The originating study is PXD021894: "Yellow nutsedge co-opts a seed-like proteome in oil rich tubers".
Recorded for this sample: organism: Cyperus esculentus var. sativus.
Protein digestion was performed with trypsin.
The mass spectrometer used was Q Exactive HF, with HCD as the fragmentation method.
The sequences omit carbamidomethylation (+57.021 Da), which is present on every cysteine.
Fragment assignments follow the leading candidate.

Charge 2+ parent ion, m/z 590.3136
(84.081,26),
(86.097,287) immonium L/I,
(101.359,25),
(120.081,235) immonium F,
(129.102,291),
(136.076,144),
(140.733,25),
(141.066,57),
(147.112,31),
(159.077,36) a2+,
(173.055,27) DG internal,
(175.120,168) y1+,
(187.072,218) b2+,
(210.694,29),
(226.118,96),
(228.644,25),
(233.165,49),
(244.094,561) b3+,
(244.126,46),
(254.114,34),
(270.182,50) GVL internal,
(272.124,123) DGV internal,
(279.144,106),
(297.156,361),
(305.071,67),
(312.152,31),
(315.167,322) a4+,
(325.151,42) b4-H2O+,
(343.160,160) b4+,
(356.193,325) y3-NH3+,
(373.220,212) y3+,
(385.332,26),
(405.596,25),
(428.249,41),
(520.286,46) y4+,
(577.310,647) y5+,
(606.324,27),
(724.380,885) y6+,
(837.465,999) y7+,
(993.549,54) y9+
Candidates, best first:
1. ADGVLFGFPTR (prob. 50%)
2. ADGVIFGFPTR (prob. 50%)
Leucine and isoleucine cannot be told apart here.
Measured neutral mass: 1178.613 Da